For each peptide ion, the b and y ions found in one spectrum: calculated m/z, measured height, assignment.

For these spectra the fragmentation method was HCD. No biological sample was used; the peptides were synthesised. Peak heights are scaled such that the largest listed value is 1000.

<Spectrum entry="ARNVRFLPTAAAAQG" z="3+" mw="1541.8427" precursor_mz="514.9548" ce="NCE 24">
<mz>204.098 275.135 429.259 528.309 563.828 599.346 634.865 670.383 734.413 857.510</mz>
<intensity>80 20 10 10 130 480 1000 740 10 80</intensity>
<label>"y_2" "y_3" "b_7^2+" "b_9^2+" "b_10^2+" "b_11^2+" "b_12^2+" "b_13^2+" "b_14^2+" "b_7"</label>
</Spectrum>

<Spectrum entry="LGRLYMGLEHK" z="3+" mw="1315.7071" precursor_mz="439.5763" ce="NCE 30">
<mz>147.113 171.113 207.111 263.653 284.172 292.164 302.184 327.214 357.684 396.215 413.214 440.298 526.298 573.808 583.320 585.808 602.319 603.361 714.360 734.402 791.423 877.424 904.507 1033.550</mz>
<intensity>130 30 70 40 460 120 40 150 60 40 170 120 150 20 1000 20 760 880 250 80 220 20 20 60</intensity>
<label>"y_1" "b_2" "y_3^2+" "y_4^2+" "y_2" "y_5^2+" "b_5^2+" "b_3" "y_6^2+" "b_7^2+" "y_3" "b_4" "y_4" "y_9^2+" "y_5" "b_10^2+" "y_10^2+" "b_5" "y_6" "b_6" "b_7" "y_7" "b_8" "b_9"</label>
</Spectrum>

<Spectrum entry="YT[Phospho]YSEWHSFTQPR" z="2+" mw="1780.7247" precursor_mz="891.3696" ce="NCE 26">
<mz>272.172 400.230 501.278 594.283 637.799 648.346 719.331 735.378 872.437 1058.517 1187.559 1274.591</mz>
<intensity>390 160 250 140 150 260 640 950 1000 550 130 330</intensity>
<label>"y_2" "y_3" "y_4" "y_9^2+" "y_10^2+" "y_5" "y_11^2+" "y_6" "y_7" "y_8" "y_9" "y_10"</label>
</Spectrum>

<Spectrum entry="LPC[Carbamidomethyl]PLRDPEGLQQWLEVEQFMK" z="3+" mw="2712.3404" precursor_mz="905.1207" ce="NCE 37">
<mz>147.113 211.144 278.153 371.175 425.222 553.280 568.282 682.323 688.853 737.413 752.882 781.391 852.440 910.434 1023.518 1078.535 1135.556 1209.597 1248.641 1337.656 1376.699 1504.758 1635.820</mz>
<intensity>620 480 570 620 690 450 380 590 150 210 120 780 780 630 770 300 1000 310 490 170 420 160 140</intensity>
<label>"y_1" "b_2" "y_2" "b_3" "y_3" "y_4" "b_10^2+" "y_5" "b_12^2+" "b_6" "b_13^2+" "y_6" "b_7" "y_7" "y_8" "b_9" "b_10" "y_9" "b_11" "y_10" "b_12" "b_13" "y_13"</label>
</Spectrum>